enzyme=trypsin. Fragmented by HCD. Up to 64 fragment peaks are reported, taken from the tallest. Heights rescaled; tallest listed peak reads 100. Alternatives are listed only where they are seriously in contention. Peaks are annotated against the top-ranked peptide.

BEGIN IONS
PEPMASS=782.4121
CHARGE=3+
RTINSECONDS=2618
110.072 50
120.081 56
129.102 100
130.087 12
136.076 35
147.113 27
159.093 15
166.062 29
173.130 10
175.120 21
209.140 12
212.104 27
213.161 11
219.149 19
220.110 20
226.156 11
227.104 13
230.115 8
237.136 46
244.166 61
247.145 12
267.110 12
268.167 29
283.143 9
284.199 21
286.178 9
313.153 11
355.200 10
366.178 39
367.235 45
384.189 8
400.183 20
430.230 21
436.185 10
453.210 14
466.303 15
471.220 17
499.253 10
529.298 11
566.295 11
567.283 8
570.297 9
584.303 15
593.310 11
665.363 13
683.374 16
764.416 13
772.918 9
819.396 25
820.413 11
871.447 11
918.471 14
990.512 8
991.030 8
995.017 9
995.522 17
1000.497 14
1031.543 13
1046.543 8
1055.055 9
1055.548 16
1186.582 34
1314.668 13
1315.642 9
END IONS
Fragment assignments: 147.113 = y1, 244.166 = y2, 430.230 = y4, 529.298 = y5, 871.447 = y8, 1000.497 = y9, 1186.582 = y10, 1314.668 = y11, 990.512 = y18++, 1055.055 = y19++, 237.136 = b2, 366.178 = b3, 593.310 = b6, 819.396 = b8, 918.471 = b9, 1031.543 = b10, 129.102 = y1-H2O, 130.087 = y1-NH3, 226.156 = y2-H2O, 355.200 = y3-H2O, 1046.543 = y19-NH3++, 209.140 = a2, 212.104 = GGP internal, 110.072 = immonium H, 159.093 = immonium W, 1055.548 = y19++ 13C
Sequence: VHELGGPEVLKWEDVQVGEPK
Probability: 99%
Formula: C106H165N27O33; Monoisotopic mass: 2344.2063 Da; Neutral mass: 2344.214 Da; Order not fixed by the main ion series: V1-H2, L4-G6, P7-E8, D14-Q16, G18-E19